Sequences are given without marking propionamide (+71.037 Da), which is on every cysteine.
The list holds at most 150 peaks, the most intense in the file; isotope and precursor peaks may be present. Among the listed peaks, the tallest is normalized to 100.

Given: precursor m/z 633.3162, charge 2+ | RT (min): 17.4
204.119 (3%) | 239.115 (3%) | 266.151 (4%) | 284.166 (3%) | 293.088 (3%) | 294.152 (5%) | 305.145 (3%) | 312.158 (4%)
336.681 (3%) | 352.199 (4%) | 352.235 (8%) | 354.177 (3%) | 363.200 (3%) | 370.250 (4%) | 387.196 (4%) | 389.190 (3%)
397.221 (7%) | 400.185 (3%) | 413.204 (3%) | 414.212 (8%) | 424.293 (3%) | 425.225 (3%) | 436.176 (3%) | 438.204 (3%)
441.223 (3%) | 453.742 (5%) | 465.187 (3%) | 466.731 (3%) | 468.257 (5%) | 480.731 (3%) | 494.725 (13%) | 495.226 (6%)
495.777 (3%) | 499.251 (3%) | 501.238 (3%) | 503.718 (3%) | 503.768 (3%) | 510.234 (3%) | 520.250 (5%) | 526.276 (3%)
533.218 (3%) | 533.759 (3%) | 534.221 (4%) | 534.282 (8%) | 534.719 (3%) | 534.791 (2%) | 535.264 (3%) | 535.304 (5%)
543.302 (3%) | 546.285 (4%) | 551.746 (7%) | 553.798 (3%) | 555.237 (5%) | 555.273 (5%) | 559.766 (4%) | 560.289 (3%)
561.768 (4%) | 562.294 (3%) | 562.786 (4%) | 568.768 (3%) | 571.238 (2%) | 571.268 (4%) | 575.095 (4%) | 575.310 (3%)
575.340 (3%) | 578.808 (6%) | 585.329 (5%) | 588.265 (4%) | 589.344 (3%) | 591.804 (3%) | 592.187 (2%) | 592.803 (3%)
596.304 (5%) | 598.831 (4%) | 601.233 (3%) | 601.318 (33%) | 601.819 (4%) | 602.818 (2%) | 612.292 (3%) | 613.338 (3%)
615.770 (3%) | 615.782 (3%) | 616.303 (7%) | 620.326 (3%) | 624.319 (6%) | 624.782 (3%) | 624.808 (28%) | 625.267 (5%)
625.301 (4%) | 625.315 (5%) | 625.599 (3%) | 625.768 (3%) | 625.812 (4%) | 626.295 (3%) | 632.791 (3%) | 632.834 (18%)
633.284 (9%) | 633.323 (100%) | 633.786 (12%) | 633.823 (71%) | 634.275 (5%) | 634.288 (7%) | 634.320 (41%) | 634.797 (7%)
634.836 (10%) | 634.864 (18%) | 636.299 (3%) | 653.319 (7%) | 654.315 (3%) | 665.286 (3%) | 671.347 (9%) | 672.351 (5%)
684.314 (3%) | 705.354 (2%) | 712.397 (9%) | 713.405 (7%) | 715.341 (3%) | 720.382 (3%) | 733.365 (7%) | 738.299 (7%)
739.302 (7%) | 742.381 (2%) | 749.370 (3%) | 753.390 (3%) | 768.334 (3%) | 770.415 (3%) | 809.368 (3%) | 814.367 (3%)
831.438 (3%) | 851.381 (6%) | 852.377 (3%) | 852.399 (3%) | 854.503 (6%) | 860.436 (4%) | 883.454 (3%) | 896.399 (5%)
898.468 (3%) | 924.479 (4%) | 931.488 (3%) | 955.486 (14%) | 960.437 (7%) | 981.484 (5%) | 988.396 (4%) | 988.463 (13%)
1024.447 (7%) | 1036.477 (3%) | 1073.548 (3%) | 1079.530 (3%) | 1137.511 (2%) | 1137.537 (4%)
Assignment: KLQQDVMEM[Oxidation]K
ID confidence: medium
Also possible: KLQQDVM[Oxidation]EMK - very low
Localization is not certain.
Protein match: Kinesin-like protein KIF21A (KIF21A, Q7Z4S6); Position in protein: 758-767; Species: Homo sapiens; Precursor neutral mass: 1264.618 Da
Ion assignments (best match):
  633.323 p²⁺
  633.823 p²⁺ iso1
  634.320 p²⁺ iso2
  601.318 p-CH4SO²⁺
  624.808 p-NH3²⁺
  712.397 b6
  352.235 b3-H2O
  1024.447 y8
  713.405 b6 iso1
  624.319 p-H2O²⁺
  294.152 y2
  625.315 p-NH3²⁺ iso1
  896.399 y7
  596.304 b5-NH3
  370.250 b3
  601.819 p-CH4SO²⁺ iso1
  1137.537 y9
  625.812 p-NH3²⁺ iso2
  613.338 b5
  503.718 y8-H2O²⁺
  768.334 y6
  1073.548 y9-CH4SO

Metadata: Biological source: Homo sapiens. Recorded for this sample: material: cerebral cortex; clinical group: chronic traumatic encephalopathy; extract: sarkosyl-insoluble fraction. The peptides come from proteins digested with trypsin. Data acquired on timsTOF Pro.